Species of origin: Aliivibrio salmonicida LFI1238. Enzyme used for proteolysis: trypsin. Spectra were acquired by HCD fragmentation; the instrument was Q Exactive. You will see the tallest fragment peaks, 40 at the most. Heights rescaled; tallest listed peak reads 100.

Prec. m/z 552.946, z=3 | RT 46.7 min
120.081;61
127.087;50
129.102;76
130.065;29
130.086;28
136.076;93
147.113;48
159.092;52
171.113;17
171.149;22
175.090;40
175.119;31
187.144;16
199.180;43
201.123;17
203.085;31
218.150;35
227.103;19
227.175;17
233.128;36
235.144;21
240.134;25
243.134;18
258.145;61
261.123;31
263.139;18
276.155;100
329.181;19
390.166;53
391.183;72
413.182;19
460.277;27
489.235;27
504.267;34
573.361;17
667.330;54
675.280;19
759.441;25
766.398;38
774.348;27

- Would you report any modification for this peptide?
  Yes. To report: deamidation on N12.

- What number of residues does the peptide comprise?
  Residues: 14.

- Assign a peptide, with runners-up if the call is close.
  AMTPYEVVVYLN[+0.9840]EK 99%

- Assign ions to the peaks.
  129.102 → y1-H2O
130.086 → y1-NH3
136.076 → Imm-Y
147.113 → y1
175.090 → a2
203.085 → b2
233.128 → internal-PY-CO
235.144 → internal-VY-CO
258.145 → y2-H2O
261.123 → internal-PY
263.139 → internal-VY
276.155 → y2
390.166 → internal-PYE
391.183 → y3
489.235 → internal-PYEV
504.267 → y4
667.330 → y5
675.280 → b6-H2O
766.398 → y6
774.348 → b7-H2O